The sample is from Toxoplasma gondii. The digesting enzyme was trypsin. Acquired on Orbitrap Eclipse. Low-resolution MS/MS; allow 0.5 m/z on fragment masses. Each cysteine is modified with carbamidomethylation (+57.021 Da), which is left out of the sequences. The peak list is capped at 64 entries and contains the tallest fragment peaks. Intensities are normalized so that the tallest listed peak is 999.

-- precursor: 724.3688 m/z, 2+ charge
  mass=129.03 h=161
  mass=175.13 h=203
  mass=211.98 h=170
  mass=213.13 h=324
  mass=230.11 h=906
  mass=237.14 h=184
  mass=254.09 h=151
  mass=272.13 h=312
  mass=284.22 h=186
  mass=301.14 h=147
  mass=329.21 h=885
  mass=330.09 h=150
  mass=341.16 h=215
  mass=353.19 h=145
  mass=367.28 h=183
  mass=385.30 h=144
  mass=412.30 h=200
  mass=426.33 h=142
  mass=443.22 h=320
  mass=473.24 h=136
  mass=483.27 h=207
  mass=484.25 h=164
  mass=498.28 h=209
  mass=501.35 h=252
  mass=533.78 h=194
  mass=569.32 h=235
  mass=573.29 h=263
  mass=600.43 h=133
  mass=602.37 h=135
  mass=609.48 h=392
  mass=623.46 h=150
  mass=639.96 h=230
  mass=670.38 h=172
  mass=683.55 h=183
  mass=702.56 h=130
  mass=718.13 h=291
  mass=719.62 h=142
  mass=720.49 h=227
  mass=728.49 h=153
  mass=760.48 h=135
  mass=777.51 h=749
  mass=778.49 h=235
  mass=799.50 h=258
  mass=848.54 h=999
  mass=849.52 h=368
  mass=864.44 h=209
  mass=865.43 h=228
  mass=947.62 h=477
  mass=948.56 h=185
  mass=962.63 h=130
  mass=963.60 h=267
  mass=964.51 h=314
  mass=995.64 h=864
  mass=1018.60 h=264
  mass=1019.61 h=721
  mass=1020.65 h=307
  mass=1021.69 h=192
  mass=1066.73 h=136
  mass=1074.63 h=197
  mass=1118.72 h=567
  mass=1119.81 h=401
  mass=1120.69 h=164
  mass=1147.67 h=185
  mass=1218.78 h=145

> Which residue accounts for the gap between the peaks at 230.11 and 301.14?
The residue matching the gap of 71.03 is alanine (A), residue mass 71.04.

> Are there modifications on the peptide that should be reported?
No, there is none to report.

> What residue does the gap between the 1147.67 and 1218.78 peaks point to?
Difference 71.11, in line with alanine (A) (residue mass 71.04).

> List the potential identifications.
ASAAEAVAGFGAQAAR
Conf.: 0.99
Other possibilities: n/a

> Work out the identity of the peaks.
175.13 → y1
573.29 → y6
720.49 → y7
777.51 → y8
848.54 → y9
947.62 → y10
1018.60 → y11
1147.67 → y12
1218.78 → y13
230.11 → b3
301.14 → b4
501.35 → b6
600.43 → b7
728.49 → b9
498.28 → y5-H2O
760.48 → y8-NH3
412.30 → b5-H2O
483.27 → b6-H2O
473.24 → a6
778.49 → y8 iso1
849.52 → y9 iso1
948.56 → y10 iso1

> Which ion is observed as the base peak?
The peak at m/z 848.54 is the ion y9, which here means the last 9 residues (AGFGAQAAR), charge 1+.